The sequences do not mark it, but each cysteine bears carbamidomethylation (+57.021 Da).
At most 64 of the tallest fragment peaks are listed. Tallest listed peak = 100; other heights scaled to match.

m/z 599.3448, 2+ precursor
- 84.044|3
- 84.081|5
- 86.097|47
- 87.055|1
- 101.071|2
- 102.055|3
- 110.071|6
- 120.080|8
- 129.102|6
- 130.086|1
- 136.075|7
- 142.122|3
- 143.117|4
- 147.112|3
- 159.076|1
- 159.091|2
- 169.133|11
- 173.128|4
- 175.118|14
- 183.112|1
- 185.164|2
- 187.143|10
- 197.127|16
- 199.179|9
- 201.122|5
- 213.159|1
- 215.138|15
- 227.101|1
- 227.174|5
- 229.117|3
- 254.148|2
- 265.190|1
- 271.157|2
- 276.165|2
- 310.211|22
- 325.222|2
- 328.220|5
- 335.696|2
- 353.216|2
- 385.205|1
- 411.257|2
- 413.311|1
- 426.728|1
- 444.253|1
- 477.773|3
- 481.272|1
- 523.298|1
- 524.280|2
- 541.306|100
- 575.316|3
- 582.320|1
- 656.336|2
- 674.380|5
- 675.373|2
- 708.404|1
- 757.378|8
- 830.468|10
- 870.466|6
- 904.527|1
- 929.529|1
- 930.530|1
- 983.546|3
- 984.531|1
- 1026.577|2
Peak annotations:
ion	m/z
y1 +R	175.118
y4 +PTA	444.253
y5 +P	541.306
y5 2+	271.157
y6 +D	656.336
y7 +T	757.378
y8 +L	870.466
y9 +L	983.546
b2 +LT	215.138
b3 +L	328.220
y5-H2O	523.298
y5-NH3	524.280
y8-H2O 2+	426.728
b2-H2O	197.127
b3-H2O	310.211
a2	187.143
internal LL-CO	199.179
internal LL	227.174
imm. L/I	86.097
Proposed sequence: LTLLTDPPTAR 0.99
Modifications: none
Monoisotopic mass: 1196.6765 Da
Precursor error: -1.2 ppm
Matched intensity: 67%
Bond coverage: 7 of 10
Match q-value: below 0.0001
From protein: Vacuolar protein sorting-associated protein 11 homolog (Vps11, Q91W86)
Location: 910-920
Species: Mus musculus
Measured neutral mass: 1196.675 Da

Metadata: Organism of origin: Mus musculus. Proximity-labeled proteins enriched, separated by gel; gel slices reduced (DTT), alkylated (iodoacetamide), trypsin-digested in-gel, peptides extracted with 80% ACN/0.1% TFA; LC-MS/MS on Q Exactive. The sample: treatment: proximity labeling with Lamp1 bait. The proteins underwent trypsin digestion. Recorded with HCD fragmentation (instrument: Q Exactive).